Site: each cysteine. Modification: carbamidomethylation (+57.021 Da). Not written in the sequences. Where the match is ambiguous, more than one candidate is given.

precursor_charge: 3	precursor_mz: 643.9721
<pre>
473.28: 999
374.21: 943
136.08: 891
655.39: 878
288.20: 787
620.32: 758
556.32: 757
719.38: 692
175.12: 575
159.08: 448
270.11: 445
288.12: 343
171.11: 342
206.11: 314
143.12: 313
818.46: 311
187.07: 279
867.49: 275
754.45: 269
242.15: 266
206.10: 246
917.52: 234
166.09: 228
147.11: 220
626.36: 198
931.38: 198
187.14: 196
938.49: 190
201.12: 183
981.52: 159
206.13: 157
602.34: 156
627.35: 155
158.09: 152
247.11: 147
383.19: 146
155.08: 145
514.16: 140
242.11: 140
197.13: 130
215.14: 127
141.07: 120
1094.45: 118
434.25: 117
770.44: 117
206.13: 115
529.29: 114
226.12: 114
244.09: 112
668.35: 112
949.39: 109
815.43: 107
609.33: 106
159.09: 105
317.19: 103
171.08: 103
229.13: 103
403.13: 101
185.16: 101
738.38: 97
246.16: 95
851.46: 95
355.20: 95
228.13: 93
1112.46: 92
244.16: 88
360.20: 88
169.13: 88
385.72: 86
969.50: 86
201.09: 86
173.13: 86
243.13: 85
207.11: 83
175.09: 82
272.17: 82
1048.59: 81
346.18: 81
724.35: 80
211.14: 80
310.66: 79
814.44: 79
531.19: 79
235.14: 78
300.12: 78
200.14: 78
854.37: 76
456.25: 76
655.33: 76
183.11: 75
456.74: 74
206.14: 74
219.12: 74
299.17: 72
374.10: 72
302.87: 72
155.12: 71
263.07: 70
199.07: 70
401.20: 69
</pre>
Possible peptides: {"DATLQDM[Oxidation]GTYVVM[Oxidation]VGAAR": "secure, 99%"}
PTMs: oxidation on M7 and oxidation on M13
Molecular formula: C80H132N22O29S2
Mass error: -1.4 ppm
Intensity explained: 59%
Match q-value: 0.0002
Species: Mus musculus
Measured neutral mass: 1928.894 Da
Order not shown by the fragments: D1-A2, Q5-T9
Annotated peaks: y1 175.12, y2 246.16, y3 317.19, y4 374.21, y5 473.28, y6 620.32, y6 2+ 310.66, y7 719.38, y7 2+ 360.20, y8 818.46, y9 981.52, b2 187.07, b3 288.12, b4 401.20, b9 949.39, b10 1112.46, y1-NH3 158.09, y2-NH3 229.13, y5-NH3 456.25, y6-CH4SO 556.32, y7-CH4SO 655.39, y8-CH4SO 754.45, y9-CH4SO 917.52, b3-H2O 270.11, b4-H2O 383.19, b9-H2O 931.38, b10-H2O 1094.45, a2 159.08, internal-TL-CO 187.14, internal-TL-H2O 197.13, internal-TL 215.14, internal-VM[Oxidation]-CO 219.12, internal-VGA 228.13, internal-LQ 242.15, internal-QD 244.09, internal-VM[Oxidation] 247.11, internal-DM[Oxidation] 263.07, internal-VGAA 299.17, internal-VVM[Oxidation] 346.18, Imm-Y 136.08

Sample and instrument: The sample analysed here came from Mus musculus. Recorded for this sample: genotype: wild type; treatment: anti-MCCA antibody pull-down. Proteins were cut into peptides with trypsin. Mass spectrometer: Q Exactive. Fragmentation method: HCD.